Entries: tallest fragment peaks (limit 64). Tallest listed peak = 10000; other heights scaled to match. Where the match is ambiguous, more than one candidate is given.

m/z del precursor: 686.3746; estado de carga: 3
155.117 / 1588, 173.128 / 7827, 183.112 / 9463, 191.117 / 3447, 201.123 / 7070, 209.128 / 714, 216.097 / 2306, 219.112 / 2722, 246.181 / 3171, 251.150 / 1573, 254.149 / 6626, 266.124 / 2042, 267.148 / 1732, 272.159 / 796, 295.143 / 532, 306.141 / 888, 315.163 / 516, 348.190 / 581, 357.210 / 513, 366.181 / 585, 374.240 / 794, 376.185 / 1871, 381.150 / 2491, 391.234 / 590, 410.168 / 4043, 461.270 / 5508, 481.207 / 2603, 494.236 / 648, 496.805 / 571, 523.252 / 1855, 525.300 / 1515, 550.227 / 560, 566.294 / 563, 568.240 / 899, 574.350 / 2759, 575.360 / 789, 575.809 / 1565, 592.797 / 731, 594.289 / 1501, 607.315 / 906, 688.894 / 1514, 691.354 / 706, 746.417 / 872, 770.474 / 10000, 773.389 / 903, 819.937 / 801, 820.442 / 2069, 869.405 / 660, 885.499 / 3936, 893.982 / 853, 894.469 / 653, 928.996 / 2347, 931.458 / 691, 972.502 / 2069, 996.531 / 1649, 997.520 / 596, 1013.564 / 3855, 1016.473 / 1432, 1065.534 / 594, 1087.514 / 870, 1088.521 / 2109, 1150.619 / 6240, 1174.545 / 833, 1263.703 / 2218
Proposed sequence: LSAFFDILHQDPVLSQVK, 99%
Molecular formula: C96H149N23O27 | Error: +1.3 ppm | Intensity explained: 84% | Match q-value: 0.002 | Source protein: Glycogen operon protein GlgX-like protein (glgX, A0A0K2GH55) | Measured neutral mass: 2056.102 Da | Residues the ladder does not order: P12-V13, V17-K18
Peak identities: 173.128 (a2), 183.112 (b2-18), 191.117 (internal AF-28), 201.123 (b2), 216.097 (internal SQ), 219.112 (internal AF), 246.181 (y2), 251.150 (internal LH), 254.149 (b3-18), 266.124 (internal HQ), 267.148 (internal FF-28), 272.159 (b3), 295.143 (internal FF), 306.141 (internal SAF), 315.163 (internal SQV), 357.210 (y3-17), 366.181 (internal AFF), 374.240 (y3), 376.185 (internal FDI), 381.150 (internal HQD), 410.168 (internal FFD), 461.270 (y4), 481.207 (internal AFFD), 494.236 (internal LHQD), 523.252 (internal FFDI), 525.300 (internal PVLSQ), 566.294 (b5), 574.350 (y5), 575.809 (y10^2+), 688.894 (y12^2+), 746.417 (y13^2+), 770.474 (y7), 819.937 (y14^2+), 885.499 (y8), 928.996 (y16^2+), 972.502 (y17^2+), 996.531 (y9-17), 1013.564 (y9), 1150.619 (y10), 1263.703 (y11)

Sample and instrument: The origin of the sample is Nitrospira marina Nb-295. Sample conditions: strain: Nb-295; material: cells. The proteins were cleaved with trypsin. The instrument used was Q Exactive.